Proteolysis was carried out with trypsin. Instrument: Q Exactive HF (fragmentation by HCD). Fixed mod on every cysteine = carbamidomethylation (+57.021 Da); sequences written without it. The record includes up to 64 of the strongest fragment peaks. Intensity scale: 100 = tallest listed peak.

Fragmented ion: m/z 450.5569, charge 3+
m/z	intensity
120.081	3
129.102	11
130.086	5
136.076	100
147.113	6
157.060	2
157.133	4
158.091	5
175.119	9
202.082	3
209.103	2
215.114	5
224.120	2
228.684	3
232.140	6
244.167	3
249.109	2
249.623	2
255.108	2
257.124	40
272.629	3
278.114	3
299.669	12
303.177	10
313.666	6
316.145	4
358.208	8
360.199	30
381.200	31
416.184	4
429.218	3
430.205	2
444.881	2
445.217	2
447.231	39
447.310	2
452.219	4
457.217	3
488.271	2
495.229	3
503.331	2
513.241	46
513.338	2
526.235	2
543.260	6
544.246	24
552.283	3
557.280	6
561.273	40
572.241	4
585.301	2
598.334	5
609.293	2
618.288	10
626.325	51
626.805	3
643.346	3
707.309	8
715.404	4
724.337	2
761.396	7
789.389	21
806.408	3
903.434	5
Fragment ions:
  175.119 y1 +R
  232.140 y2 +G
  303.177 y3 +A
  360.199 y4 +G
  447.231 y5 +S
  224.120 y5^2
  561.273 y6 +N
  724.337 y7 +Y
  626.805 y12^2
  513.241 b5
  257.124 b5^2
  626.325 b6 +L
  313.666 b6^2
  789.389 b7 +Y
  903.434 b8 +N
  452.219 b8^2
  158.091 y1-17
  215.114 y2-17
  429.218 y5-18
  430.205 y5-17
  543.260 y6-18
  544.246 y6-17
  272.629 y6-17^2
  707.309 y7-17
  618.288 y12-17^2
  495.229 b5-18
  609.293 b6-17
  598.334 a6
  761.396 a7
  444.881 p-17^3
  202.082 internal NS
  278.114 internal YN
  136.076 Imm-Y
  445.217 p-17^3 isotope
Top hit: PSRGDLYNSGAGR (near certain, 99%)
Modifications: none
Calculated mass: 1348.6484 Da
Precursor mass error: +0.4 ppm
Cleavages seen: 9 of 12
Residues whose order the peaks leave open: S2-D5